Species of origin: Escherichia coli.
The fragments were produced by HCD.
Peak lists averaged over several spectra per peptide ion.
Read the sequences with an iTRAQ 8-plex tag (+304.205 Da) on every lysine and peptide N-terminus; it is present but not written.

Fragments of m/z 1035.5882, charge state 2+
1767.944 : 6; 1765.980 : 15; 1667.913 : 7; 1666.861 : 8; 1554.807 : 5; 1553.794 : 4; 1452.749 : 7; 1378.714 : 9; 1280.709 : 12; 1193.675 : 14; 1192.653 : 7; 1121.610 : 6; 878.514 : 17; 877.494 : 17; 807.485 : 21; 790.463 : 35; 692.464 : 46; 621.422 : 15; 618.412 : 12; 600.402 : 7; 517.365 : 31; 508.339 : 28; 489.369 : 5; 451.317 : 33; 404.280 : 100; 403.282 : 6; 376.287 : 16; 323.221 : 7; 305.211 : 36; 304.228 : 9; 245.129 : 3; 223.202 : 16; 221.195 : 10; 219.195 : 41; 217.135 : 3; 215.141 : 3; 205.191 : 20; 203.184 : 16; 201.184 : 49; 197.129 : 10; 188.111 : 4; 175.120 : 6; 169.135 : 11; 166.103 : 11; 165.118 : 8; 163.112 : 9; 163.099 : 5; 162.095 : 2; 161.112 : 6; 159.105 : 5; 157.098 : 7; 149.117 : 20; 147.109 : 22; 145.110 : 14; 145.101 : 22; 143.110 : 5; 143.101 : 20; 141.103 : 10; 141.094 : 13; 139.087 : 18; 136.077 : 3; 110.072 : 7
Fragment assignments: {"b1": 404.28, "y4": 692.46, "cleaved tag": 305.21, "b5": 790.46, "y1": 451.32, "b2": 517.37, "y2": 508.34, "y5": 807.49, "y6": 878.51, "b6": 877.49, "a1": 376.29, "y3": 621.42, "y9": 1193.68, "y10": 1280.71, "b3": 618.41, "LT-H2O internal": 197.13, "b11": 1378.71, "y14": 1666.86, "y12": 1452.75, "b9": 1192.65, "b3-H2O": 600.40, "b8": 1121.61, "y13 isotope": 1554.81, "a2": 489.37, "y13": 1553.79, "PF internal": 245.13, "LT internal": 215.14, "PF-CO internal": 217.14}
Rank 1: VLTGDSPFAAN(+0.98)ALGK
Confidence: confident, 99%
Mods: deamidation on N11
Formula: C79[13C]14H152N22[15N]2O28
Calculated monoisotopic mass: 2069.1618 Da
Bonds covered: 12 of 14
Order taken from the database: G4-D5, P7-F8